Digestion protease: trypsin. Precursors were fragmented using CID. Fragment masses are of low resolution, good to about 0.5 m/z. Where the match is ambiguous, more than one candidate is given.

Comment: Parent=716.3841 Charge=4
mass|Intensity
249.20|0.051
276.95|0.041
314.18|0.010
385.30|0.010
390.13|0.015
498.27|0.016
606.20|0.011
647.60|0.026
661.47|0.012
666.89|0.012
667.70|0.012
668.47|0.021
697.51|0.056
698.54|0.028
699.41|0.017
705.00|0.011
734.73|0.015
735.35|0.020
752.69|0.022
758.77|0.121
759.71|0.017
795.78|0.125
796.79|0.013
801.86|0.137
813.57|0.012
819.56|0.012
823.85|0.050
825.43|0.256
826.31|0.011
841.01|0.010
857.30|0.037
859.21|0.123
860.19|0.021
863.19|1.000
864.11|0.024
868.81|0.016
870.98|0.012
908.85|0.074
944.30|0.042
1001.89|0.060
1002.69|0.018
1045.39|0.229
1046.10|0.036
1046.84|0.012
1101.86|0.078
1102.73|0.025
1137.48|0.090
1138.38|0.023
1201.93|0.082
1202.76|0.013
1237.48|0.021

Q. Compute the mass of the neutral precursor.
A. From (m/z − 1.00728) × 4 we get 2861.507 Da.

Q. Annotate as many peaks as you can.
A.
859.21 y15++
908.85 y16++
944.30 y17++
1001.89 y18++
1045.39 y19++
1101.86 y20++
1137.48 y21++
1201.93 y22++
801.86 y22+++
249.20 a2+
758.77 y21+++ or y13++
795.78 y22-H2O+++ or y22-NH3+++
825.43 y23+++ or b23+++
863.19 y24+++ or b24+++

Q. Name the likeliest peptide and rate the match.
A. YIIAEALSDAVAEALDWDKASIKLEK - very strong, 99%

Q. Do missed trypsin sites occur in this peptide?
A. 2, on the C-terminal side of K19 and K23.